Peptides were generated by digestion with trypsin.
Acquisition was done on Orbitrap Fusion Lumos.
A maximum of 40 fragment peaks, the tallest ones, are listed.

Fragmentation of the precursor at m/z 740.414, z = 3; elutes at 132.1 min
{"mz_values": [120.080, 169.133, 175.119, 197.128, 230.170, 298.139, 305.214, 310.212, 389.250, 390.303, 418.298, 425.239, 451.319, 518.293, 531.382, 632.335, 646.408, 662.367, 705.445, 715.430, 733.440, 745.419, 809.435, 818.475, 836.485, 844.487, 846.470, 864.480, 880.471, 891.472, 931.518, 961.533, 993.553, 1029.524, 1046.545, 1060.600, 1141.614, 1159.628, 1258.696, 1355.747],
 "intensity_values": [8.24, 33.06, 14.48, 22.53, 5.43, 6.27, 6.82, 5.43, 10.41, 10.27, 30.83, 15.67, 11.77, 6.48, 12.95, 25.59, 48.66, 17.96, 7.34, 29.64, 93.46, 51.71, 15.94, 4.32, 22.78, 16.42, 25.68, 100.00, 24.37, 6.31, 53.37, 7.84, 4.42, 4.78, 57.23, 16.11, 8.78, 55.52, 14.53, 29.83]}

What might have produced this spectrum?
[TMTpro]-ILDSMPVLDSVLNETLR [high]

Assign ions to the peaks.
- internal PV-CO, 169.133
- y1, 175.119
- internal PV, 197.128
- intact tag, 305.214
- internal PVL, 310.212
- y3, 389.250
- a1, 390.303
- b1, 418.298
- internal PVLD, 425.239
- y4, 518.293
- b2, 531.382
- y5, 632.335
- b3, 646.408
- a4, 705.445
- b4-H2O, 715.430
- b4, 733.440
- y6, 745.419
- a5, 836.485
- y7, 844.487
- b5-H2O, 846.470
- b5, 864.480
- y8, 931.518
- b6, 961.533
- y9-NH3, 1029.524
- y9, 1046.545
- b7, 1060.600
- y10-H2O, 1141.614
- y10, 1159.628
- y11, 1258.696
- y12, 1355.747

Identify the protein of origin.
Prostacyclin synthase (Ptgis, O35074), residues 335 to 351.

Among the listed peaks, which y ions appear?
y1, y3, y4, y5, y6, y7, y8, y9, y10, y11 and y12.